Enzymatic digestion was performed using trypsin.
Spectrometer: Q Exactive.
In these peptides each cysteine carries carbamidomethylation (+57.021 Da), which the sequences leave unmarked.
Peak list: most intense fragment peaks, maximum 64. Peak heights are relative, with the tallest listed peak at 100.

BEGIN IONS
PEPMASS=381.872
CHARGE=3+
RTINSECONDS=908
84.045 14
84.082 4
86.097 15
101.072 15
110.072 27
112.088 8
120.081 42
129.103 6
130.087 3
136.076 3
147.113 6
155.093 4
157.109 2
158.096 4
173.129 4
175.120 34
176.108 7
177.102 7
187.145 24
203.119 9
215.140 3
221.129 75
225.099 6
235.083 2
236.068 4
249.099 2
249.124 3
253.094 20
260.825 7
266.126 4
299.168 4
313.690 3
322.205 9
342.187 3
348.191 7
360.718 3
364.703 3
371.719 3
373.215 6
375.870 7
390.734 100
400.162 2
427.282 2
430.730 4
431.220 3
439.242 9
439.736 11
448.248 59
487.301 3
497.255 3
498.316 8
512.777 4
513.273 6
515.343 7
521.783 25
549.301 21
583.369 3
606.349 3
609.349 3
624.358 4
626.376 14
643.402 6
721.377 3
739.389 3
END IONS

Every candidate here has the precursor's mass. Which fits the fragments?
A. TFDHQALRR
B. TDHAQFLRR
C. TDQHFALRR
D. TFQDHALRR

TFDHQALRR, labeled A. How many b and y ions match? 8 for A, 2 for B, 3 for C and 5 for D.

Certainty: confident
Identified fragments: {"y1": 175.12, "y4": 515.34, "y5": 643.40, "y5++": 322.21, "y6++": 390.73, "y6+++": 260.83, "y7++": 448.25, "y7+++": 299.17, "y8++": 521.78, "y8+++": 348.19, "b2": 249.12, "y1-H2O": 157.11, "y1-NH3": 158.10, "y3-NH3": 427.28, "y4-NH3": 498.32, "y5-NH3": 626.38, "y5-NH3++": 313.69, "y7-H2O++": 439.24, "y7-NH3++": 439.74, "y8-H2O++": 512.78, "y8-NH3++": 513.27, "a2": 221.13, "prec-H2O+++": 375.87, "internal DH-CO": 225.10, "internal DH": 253.09, "internal HQ": 266.13, "internal FDH": 400.16, "immonium Q-NH3": 84.05, "immonium L/I": 86.10, "immonium Q": 101.07, "immonium H": 110.07, "immonium R-NH3": 112.09, "immonium F": 120.08}